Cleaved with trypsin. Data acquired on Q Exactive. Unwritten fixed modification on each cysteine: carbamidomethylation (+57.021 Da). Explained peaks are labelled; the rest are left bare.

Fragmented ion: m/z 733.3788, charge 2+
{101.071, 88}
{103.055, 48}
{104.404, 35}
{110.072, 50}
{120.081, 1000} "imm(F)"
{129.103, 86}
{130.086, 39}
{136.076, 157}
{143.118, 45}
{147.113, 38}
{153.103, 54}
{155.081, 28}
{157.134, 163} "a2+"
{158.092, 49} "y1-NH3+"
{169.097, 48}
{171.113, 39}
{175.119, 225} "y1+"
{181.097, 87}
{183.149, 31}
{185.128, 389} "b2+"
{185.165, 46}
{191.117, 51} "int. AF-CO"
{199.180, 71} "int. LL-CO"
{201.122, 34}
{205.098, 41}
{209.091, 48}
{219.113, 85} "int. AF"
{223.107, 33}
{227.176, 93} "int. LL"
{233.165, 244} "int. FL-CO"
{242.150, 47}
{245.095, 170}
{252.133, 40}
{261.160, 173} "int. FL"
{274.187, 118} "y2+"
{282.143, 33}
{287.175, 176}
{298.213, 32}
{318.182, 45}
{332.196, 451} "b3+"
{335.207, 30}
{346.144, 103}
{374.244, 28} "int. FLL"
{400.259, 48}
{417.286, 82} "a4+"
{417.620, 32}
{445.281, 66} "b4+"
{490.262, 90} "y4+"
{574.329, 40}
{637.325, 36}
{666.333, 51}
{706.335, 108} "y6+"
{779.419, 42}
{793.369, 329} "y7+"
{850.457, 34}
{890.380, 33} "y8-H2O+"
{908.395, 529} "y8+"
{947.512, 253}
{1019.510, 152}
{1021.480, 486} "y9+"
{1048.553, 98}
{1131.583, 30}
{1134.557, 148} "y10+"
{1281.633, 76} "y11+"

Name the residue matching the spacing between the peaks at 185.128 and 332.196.
The difference is 147.068, which corresponds to phenylalanine (F), residue mass 147.068.

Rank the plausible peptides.
LAFLLDSSESEVR
Est. probability: 0.99

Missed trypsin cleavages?
There are none.

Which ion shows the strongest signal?
Identity of m/z 120.081: imm(F) - the immonium ion of phenylalanine.

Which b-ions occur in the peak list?
b2, b3 and b4.

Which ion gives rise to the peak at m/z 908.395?
m/z 908.395 corresponds to y8+, i.e. the last 8 residues (DSSESEVR), charge 1+.